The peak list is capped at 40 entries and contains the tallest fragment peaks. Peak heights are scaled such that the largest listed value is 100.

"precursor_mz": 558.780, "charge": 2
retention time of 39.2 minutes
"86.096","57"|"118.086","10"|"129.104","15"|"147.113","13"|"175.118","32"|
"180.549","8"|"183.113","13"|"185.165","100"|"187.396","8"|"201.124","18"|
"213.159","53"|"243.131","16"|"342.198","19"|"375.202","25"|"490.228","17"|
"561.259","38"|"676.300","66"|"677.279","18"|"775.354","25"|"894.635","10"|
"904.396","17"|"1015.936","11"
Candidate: VELVDADNNK - 0.65 / VLEVDADNNK - 0.35
The peaks leave doubt about the order of one residue pair.
Precursor neutral mass: 1115.545 Da
Peak labels (first sequence): {"147.113": "y1 +K", "375.202": "y3 +NN", "490.228": "y4 +D", "561.259": "y5 +A", "676.300": "y6 +D", "775.354": "y7 +V", "342.198": "b3 +VEL", "129.104": "y1-H2O", "201.124": "a2", "185.165": "int. LV-CO", "213.159": "int. LV", "86.096": "immonium L/I"}

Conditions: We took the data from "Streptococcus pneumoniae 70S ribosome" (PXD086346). Organism(s): Streptococcus pneumoniae TIGR4. Proteins were subjected to digestion with trypsin. MS/MS acquired on Q Exactive HF.